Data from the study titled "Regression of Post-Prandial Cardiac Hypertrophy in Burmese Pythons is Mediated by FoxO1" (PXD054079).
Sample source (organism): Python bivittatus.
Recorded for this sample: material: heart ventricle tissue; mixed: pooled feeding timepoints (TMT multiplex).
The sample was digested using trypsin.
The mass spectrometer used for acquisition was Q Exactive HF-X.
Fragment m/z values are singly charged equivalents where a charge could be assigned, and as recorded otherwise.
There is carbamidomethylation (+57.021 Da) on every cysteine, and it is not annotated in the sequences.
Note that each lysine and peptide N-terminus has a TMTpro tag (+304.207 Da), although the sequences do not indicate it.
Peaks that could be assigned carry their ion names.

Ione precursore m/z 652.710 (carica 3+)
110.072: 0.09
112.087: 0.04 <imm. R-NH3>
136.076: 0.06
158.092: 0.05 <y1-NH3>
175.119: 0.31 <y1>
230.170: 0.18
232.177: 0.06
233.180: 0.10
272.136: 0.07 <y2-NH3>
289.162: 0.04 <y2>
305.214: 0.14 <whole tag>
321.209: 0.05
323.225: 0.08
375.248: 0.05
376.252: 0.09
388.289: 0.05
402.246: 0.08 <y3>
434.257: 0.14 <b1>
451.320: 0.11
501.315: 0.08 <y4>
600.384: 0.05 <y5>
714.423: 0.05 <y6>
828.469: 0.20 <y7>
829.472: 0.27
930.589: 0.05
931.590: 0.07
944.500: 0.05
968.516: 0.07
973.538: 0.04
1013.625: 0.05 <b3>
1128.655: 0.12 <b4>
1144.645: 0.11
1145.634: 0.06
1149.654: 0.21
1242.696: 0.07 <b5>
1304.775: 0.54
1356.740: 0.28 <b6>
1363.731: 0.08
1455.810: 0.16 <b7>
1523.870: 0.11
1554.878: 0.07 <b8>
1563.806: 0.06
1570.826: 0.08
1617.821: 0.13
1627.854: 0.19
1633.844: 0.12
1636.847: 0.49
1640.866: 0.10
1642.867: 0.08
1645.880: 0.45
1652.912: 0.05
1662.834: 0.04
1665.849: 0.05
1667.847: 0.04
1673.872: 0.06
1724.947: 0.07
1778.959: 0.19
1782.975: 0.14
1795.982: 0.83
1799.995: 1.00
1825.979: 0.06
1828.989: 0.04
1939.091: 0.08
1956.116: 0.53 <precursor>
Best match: EFKDNNVVLNR
Probability correct: 99%
Also possible: none in contention
Mods: only the fixed ones | Molecular formula: C74[13C]14H144N20[15N]4O25 | Intensity explained: 27% | Backbone bonds with an ion: 9 of 10 | Protein: Mitochondrial import inner membrane translocase subunit TIM44 (TIMM44, A0A9F5MYG1) | Species: Python bivittatus | Precursor neutral mass: 1955.108 Da